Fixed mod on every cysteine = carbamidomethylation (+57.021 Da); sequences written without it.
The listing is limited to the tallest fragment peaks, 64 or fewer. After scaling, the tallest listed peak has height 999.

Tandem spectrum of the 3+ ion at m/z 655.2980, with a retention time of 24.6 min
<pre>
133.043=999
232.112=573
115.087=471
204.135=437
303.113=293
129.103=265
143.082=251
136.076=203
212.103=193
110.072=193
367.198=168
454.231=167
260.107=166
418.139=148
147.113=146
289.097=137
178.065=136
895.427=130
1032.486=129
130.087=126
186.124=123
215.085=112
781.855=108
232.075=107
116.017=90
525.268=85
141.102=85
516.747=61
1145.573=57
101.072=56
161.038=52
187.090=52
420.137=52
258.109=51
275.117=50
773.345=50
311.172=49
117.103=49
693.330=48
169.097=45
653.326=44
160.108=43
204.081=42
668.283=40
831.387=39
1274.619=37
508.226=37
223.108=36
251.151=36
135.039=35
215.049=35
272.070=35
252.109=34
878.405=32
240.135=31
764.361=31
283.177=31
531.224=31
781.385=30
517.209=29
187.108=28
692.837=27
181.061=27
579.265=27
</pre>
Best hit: AACVCQELHNQQASYGK
Chance of being right: 99%
Alternative assignments: none found
Modifications: only the fixed ones
Molecular formula: C80H126N26O28S2
Theoretical neutral mass: 1962.8676 Da
Precursor mass error: +2.3 ppm
From protein: Serotransferrin (TF, P27425)
Organism: Equus caballus
Stretches of unproven order: C5-Q6
Fragment annotation:
y1	147.113
y2	204.135
y3	367.198
y4	454.231
y5	525.268
y6	653.326
y7	781.385
y8	895.427
y9	1032.486
y9^2	516.747
y10	1145.573
y11	1274.619
y13^2	781.855
y14^2	831.387
b2	143.082
b3	303.113
y1-H2O	129.103
y1-NH3	130.087
y2-H2O	186.124
y2-NH3	187.108
y7-NH3	764.361
y8-NH3	878.405
y12-H2O^2	692.837
y12-NH3^2	693.330
y13-NH3^2	773.345
a2	115.087
a3	275.117
internal AC-CO	204.081
internal AC	232.075
internal CV-CO	232.112
internal LH	251.151
internal HN	252.109
internal QE	258.109
internal CV	260.107
internal CQ	289.097
internal CQE	418.139
internal CVC	420.137
internal HNQQ	508.226
internal VCQE	517.209
internal CQEL	531.224
imm Q	101.072
imm H	110.072
imm C(cam)	133.043
imm Y	136.076

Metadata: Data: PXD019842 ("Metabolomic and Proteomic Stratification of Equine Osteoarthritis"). Taxonomy: Equus caballus. Recorded for this sample: material: synovial fluid; extract: native (no depletion). Protease used: trypsin. The instrument in this experiment was Q Exactive.